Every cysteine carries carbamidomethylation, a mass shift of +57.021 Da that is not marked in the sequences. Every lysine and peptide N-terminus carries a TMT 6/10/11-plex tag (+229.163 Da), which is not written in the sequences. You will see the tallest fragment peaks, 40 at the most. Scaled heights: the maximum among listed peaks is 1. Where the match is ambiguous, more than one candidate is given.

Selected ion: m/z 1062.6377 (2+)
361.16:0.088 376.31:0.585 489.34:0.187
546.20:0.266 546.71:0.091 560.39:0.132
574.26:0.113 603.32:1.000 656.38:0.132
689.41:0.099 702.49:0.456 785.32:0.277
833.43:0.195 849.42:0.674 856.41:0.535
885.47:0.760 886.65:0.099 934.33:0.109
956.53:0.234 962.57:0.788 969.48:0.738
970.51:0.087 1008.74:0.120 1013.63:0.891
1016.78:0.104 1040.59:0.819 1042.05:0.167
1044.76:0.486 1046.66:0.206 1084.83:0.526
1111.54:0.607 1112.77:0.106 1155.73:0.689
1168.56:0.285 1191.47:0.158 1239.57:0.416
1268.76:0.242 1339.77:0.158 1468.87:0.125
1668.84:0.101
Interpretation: IIAEEAIAAGAPVEALK
Posterior probability: 99%
Alternative assignments: none
Mods: only the fixed ones
Elemental formula: C91[13C]8H168N20[15N]2O28
Error: +0.0 ppm
Backbone bonds with an ion: 13 of 16
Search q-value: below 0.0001
Protein match: Guanylate cyclase soluble subunit alpha-1 (Gucy1a1, Q9ERL9)
Location: 117-133
Protein's organism: Mus musculus
Measured neutral mass: 2123.261 Da
Order not shown by the fragments: I1-I2, A3-E4, P12-V13
Peak annotations: 376.31 [y1], 489.34 [y2], 560.39 [y3], 656.38 [b4], 689.41 [y4], 785.32 [b5], 856.41 [b6], 885.47 [y6], 886.65 [y6 iso1], 956.53 [y7], 969.48 [b7], 970.51 [b7 iso1], 1013.63 [y8], 1040.59 [b8], 1084.83 [y9], 1111.54 [b9], 1155.73 [y10], 1168.56 [b10], 1239.57 [b11], 1268.76 [y11], 1339.77 [y12], 1468.87 [y13], 1668.84 [y15]

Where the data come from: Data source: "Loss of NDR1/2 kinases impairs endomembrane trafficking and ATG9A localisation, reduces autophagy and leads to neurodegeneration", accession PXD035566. The sample was sourced from Mus musculus. Sample details: strain: C57BL/6J background; material: hippocampus; time: postnatal day 20; extract: total proteome (phospho-enrichment flow-through), high-pH reversed-phase fraction; tmt mix: 5 control and 5 Ndr1/2 double knockout hippocampi; fraction: high-pH fraction 4. The peptides come from proteins digested with trypsin. Recorded with CID fragmentation (instrument: Orbitrap Eclipse). Fragments were measured at unit resolution, so match them within 0.5 m/z.